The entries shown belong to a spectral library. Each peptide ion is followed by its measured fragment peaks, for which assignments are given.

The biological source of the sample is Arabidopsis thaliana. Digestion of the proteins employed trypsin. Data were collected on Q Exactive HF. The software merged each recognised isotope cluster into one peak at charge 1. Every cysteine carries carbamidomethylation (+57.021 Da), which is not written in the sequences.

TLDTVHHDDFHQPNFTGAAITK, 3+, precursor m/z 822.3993
  mass=2465.184, height=999, id=p
  mass=2447.156, height=255
  mass=2252.031, height=78
  mass=2251.055, height=80, id=y20
  mass=2219.027, height=36
  mass=2136.017, height=45, id=y19
  mass=2104.942, height=288, id=b19
  mass=2087.922, height=50, id=b19-17
  mass=2033.915, height=174, id=b18
  mass=1962.869, height=62, id=b17
  mass=1935.906, height=202, id=y17
  mass=1917.884, height=44, id=y17-18
  mass=1890.826, height=30
  mass=1887.855, height=30, id=b16-18
  mass=1804.805, height=35, id=b15
  mass=1798.849, height=139, id=y16
  mass=1776.804, height=23, id=a15
  mass=1575.695, height=32
  mass=1446.639, height=669, id=b12
  mass=1431.735, height=87, id=y13
  mass=1418.642, height=124, id=a12
  mass=1335.609, height=217
  mass=1318.582, height=389, id=b11
  mass=1300.571, height=24, id=b11-18
  mass=1290.587, height=293, id=a11
  mass=1233.597, height=26
  mass=1181.519, height=141, id=b10
  mass=1147.611, height=47, id=y11
  mass=1130.585, height=60, id=y11-17
  mass=1129.599, height=102, id=y11-18
  mass=1126.029, height=60, id=y20^2
  mass=1109.529, height=31, id=b20^2
  mass=1034.452, height=179, id=b9
  mass=1019.551, height=891, id=y10
  mass=927.495, height=39
  mass=922.503, height=44, id=y9
  mass=919.424, height=34, id=b8
  mass=917.359, height=30
  mass=808.454, height=48, id=y8
  mass=804.400, height=29, id=b7
  mass=791.435, height=29, id=y8-17
  mass=780.307, height=38
  mass=772.403, height=42
  mass=715.312, height=23, id=b12-17^2
  mass=714.819, height=32, id=b12-18^2
  mass=707.856, height=24, id=y13-17^2
  mass=667.340, height=57, id=b6
  mass=661.392, height=64, id=y7
  mass=659.312, height=52
  mass=616.753, height=24
  mass=560.343, height=51, id=y6
  mass=512.271, height=33, id=b5-18
  mass=432.281, height=35, id=y4
  mass=431.214, height=51, id=b4
  mass=413.197, height=85
  mass=361.245, height=35, id=y3
  mass=330.167, height=52, id=b3
  mass=285.134, height=55, id=FH internal
  mass=266.125, height=26, id=HQ internal
  mass=248.160, height=151, id=y2
  mass=230.150, height=27, id=y2-18
  mass=215.139, height=51, id=b2
  mass=212.104, height=27, id=PN internal
  mass=187.144, height=141, id=a2
Conf.: 99%